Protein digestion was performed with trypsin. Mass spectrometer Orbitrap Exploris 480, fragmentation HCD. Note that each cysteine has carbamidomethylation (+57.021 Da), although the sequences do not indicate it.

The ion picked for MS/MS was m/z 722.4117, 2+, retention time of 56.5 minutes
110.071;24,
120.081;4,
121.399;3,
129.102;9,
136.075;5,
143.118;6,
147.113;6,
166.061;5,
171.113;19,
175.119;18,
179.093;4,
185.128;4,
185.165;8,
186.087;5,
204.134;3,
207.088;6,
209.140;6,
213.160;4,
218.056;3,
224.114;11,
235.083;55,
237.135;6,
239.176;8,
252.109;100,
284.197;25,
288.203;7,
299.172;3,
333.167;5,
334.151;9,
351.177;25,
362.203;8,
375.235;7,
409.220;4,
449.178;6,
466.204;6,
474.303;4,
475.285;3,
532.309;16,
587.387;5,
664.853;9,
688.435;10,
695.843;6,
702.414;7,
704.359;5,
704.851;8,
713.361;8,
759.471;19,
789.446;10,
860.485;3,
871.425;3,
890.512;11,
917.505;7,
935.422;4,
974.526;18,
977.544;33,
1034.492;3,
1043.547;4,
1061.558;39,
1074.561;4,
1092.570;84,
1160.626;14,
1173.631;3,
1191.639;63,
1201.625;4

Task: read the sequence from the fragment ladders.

The precursor ion at m/z 722.4117 carries charge 2+, so its neutral mass is 1442.809 Da.

Stepping through the y ions from the C-terminus, beginning from water plus a proton (19.018):
y1 147.113: +128.095 = K
y2 204.134: +57.021 = G
y4 362.203: +158.069 = a gap, perhaps A + S, or G + T
y5 475.285: +113.082 = L/I
y6 532.309: +57.024 = G
y8 702.414: +170.105 = a gap, perhaps A + V, or G + L/I
y9 789.446: +87.032 = S
y10 860.485: +71.039 = A
y11 917.505: +57.020 = G
y12 974.526: +57.021 = G
y13 1061.558: +87.032 = S
y14 1160.626: +99.068 = V
Delta (MH+ - last y): 283.19 = a stretch of undetermined residues

b ions: N-terminus first, starting mass one proton (1.007):
b2 171.113: +170.106 = a gap, perhaps A + V, or G + L/I
b3 284.197: +113.084 = L/I

Together the steps give [170.106]LVSGGAS[170.105]GL[158.069]GK, with each open stretch written as its mass. L is written for L/I.

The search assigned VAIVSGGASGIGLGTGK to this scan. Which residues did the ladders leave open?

170.106 Da is VA, whose residues add up to 170.106.
170.105 Da is GI, whose residues add up to 170.106.
158.069 Da is GT, whose residues add up to 158.069.
Its calculated mass is 1442.809 Da, and the precursor gives 1442.809.

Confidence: confident, 99%
Peaks accounted for: 129.102 [y1-H2O] | 143.118 [a2] | 147.113 [y1] | 171.113 [b2] | 186.087 [internal GGA] | 204.134 [y2] | 284.197 [b3] | 362.203 [y4] | 475.285 [y5] | 532.309 [y6] | 702.414 [y8] | 789.446 [y9] | 860.485 [y10] | 917.505 [y11] | 974.526 [y12] | 1043.547 [y13-H2O] | 1061.558 [y13] | 1160.626 [y14]
Further peaks fit a co-eluting peptide: NHVDSMATLVSIR, charge 2, m/z 721.87; its peaks: 175.119 [y1] | 252.109 [b2] | 288.203 [y2] | 351.177 [b3] | 375.235 [y3] | 466.204 [b4] | 474.303 [y4] | 587.387 [y5] | 688.435 [y6] | 759.471 [y7] | 890.512 [y8] | 977.544 [y9] | 1092.570 [y10] | 1191.639 [y11]